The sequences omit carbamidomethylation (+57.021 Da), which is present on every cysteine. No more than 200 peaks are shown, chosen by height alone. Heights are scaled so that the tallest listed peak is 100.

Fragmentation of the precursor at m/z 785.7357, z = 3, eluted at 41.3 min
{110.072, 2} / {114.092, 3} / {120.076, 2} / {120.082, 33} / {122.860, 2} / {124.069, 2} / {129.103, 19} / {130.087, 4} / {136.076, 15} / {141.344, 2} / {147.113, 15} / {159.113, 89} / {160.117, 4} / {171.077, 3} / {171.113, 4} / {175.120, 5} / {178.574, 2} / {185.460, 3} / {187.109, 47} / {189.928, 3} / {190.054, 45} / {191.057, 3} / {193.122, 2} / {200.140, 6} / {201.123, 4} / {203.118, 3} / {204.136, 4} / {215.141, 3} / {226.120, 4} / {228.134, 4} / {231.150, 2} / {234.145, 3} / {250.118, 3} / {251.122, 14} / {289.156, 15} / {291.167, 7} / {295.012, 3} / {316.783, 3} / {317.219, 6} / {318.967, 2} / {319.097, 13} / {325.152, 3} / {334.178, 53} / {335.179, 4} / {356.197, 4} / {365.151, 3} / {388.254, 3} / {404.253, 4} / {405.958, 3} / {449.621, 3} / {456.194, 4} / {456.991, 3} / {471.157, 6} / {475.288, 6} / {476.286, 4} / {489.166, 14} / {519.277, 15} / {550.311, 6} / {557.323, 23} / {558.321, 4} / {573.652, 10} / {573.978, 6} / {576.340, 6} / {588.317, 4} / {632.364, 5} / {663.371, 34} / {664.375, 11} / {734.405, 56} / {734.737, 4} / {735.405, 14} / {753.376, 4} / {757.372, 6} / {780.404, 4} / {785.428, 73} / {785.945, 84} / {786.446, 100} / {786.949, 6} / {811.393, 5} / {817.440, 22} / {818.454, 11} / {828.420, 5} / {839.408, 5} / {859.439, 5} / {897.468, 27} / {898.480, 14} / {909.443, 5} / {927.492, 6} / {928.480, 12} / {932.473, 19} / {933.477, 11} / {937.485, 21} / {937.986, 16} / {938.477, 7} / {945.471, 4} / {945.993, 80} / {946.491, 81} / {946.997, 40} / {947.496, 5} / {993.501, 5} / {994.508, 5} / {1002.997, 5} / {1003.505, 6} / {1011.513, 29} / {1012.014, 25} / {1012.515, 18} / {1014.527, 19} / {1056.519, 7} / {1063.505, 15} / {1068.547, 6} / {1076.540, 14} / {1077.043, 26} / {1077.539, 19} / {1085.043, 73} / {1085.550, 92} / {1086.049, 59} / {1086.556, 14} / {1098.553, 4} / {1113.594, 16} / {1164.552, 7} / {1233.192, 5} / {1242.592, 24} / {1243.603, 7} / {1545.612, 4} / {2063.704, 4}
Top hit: SVFMPRPQAVGSSNYASTSAGLK
Match confidence: 99%
Alternative assignments: nothing close
Matched intensity: 60% | Bonds covered: 15 of 22 | Protein match: BRISC complex subunit Abraxas 2 (ABRAXAS2, Q15018) | Taxon: Homo sapiens | Neutral mass: 2354.185 Da | Residues the ladder does not order: S1-V2, P5-A9, G11-S12, G21-L22
Marked peaks:
ion	m/z
y1	147.113
y3	317.219
y3²⁺	159.113
y4	388.254
y5	475.288
y6	576.340
y7	663.371
y8	734.405
y9	897.468
y10	1011.513
y11	1098.553
y13	1242.592
y19²⁺	945.993
y21²⁺	1085.043
b2	187.109
b3	334.178
b9	1014.527
b10	1113.594
b15²⁺	811.393
y1-H2O	129.103
y1-NH3	130.087
y10-H2O	993.501
y19-NH3²⁺	937.485
y20-NH3²⁺	1002.997
y21-NH3²⁺	1076.540
int. AV	171.113
int. PQ	226.120
int. AVG	228.134
int. QAVG	356.197
int. PRPQA	550.311
imm(F)	120.082
imm(Y)	136.076
b3 M+1	335.179
y5 M+1	476.286
y7 M+1	664.375
y8 M+1	735.405
y19-NH3²⁺ M+1	937.986
y19²⁺ M+1	946.491
y19²⁺ M+2	946.997
y19²⁺ M+3	947.496
y10-H2O M+1	994.508
y20-NH3²⁺ M+1	1003.505
y10 M+1	1012.515
y21-NH3²⁺ M+1	1077.043
y21-NH3²⁺ M+2	1077.539
y21²⁺ M+1	1085.550
y21²⁺ M+2	1086.049
y21²⁺ M+3	1086.556
y13 M+1	1243.603

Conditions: The material is from Homo sapiens. Enzymatic digestion was performed using trypsin. Fragmentation method: HCD.